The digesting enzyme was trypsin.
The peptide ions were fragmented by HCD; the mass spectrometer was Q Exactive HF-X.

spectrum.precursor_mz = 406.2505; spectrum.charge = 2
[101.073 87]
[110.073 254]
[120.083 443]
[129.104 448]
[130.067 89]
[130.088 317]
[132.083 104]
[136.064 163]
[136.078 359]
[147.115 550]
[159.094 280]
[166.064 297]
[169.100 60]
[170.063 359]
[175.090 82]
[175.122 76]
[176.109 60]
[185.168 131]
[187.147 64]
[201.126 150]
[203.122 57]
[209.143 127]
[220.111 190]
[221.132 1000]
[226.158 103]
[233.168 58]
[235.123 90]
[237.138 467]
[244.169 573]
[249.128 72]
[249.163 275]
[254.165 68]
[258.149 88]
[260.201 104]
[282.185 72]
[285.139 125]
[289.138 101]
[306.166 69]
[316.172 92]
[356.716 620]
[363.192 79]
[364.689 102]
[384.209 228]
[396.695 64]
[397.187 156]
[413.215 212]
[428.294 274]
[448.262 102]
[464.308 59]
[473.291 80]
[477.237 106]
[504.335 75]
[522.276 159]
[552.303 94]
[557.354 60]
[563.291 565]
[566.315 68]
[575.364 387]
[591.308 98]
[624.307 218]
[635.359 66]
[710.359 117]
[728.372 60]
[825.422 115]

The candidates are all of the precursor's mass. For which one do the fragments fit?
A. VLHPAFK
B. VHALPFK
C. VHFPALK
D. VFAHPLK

C = VHFPALK.

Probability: 99%
Peaks accounted for:
y1 147.115
y2 260.201
y4 428.294
y5 575.364
y6^2 356.716
b2 237.138
b3 384.209
b5 552.303
y1-H2O 129.104
y1-NH3 130.088
a2 209.143
internal-PAL 282.185
internal-FPA 316.172
imm(H) 110.073
imm(F) 120.083